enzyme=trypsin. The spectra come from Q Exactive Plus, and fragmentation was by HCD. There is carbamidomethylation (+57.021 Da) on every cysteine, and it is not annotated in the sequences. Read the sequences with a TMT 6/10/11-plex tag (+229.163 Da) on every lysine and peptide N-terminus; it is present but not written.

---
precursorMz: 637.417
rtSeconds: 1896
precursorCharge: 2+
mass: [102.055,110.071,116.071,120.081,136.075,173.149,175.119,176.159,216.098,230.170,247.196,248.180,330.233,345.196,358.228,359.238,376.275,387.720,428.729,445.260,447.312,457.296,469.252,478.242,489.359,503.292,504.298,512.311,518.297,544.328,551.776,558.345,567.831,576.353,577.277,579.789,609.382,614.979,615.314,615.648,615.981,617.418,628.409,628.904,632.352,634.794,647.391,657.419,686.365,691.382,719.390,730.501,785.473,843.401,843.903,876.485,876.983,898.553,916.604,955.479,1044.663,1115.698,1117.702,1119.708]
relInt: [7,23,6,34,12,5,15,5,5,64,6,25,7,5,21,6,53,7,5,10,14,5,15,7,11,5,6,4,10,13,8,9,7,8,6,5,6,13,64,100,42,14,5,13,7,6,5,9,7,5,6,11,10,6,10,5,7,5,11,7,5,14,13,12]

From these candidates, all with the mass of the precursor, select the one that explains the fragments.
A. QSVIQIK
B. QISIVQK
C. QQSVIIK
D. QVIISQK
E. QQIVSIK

A (QSVIQIK). Number of matched b and y ions: 11 for A, 5 for B, 6 for C, 5 for D and 6 for E.

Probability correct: 99%
Assignments: {"376.275": "y1", "489.359": "y2", "617.418": "y3", "730.501": "y4", "916.604": "y6", "358.228": "b1", "445.260": "b2", "544.328": "b3", "657.419": "b4", "785.473": "b5", "898.553": "b6", "330.233": "a1", "628.409": "prec-H2O^2+", "628.904": "prec-NH3^2+", "230.170": "tag ion"}